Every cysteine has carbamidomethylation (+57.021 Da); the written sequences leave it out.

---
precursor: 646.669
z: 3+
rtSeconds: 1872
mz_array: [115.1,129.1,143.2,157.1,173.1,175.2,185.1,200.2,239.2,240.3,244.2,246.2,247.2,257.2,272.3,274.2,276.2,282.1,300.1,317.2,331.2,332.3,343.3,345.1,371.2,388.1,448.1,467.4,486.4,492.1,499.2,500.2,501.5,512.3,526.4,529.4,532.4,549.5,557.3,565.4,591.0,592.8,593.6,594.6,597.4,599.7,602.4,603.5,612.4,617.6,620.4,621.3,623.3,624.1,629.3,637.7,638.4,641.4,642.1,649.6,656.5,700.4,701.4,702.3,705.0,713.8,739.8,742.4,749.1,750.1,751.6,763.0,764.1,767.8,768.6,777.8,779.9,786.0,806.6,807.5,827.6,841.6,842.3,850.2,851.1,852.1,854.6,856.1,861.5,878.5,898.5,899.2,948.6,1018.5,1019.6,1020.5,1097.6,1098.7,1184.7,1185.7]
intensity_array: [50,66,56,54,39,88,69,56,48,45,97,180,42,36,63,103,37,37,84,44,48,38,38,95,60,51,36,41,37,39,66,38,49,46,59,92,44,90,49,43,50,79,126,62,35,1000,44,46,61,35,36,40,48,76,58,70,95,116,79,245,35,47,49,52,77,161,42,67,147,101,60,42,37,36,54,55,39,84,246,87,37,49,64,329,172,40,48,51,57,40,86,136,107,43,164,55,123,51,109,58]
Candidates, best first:
1. AAPSDAQLSPTSRPEVSPK [99%]
From protein: MYND-type domain-containing protein (TGME49_291590, A0A125YZI4)
Peak labels:
* 244.2 = y2
* 331.2 = y3
* 656.5 = y6
* 1097.6 = y10
* 549.5 = y10^2+
* 1184.7 = y11
* 649.6 = y12^2+
* 713.8 = y13^2+
* 749.1 = y14^2+
* 806.6 = y15^2+
* 850.2 = y16^2+
* 898.5 = y17^2+
* 599.7 = y17^3+
* 143.2 = b2
* 641.4 = b7
* 638.4 = y6-18
* 115.1 = a2
* 1098.7 = y10 isotope
* 1185.7 = y11 isotope

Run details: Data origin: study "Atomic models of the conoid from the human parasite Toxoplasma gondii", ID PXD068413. This one is from Toxoplasma gondii. The digestion used trypsin. The experiment used Orbitrap Eclipse as its mass spectrometer. Low-resolution MS/MS; allow 0.5 m/z on fragment masses.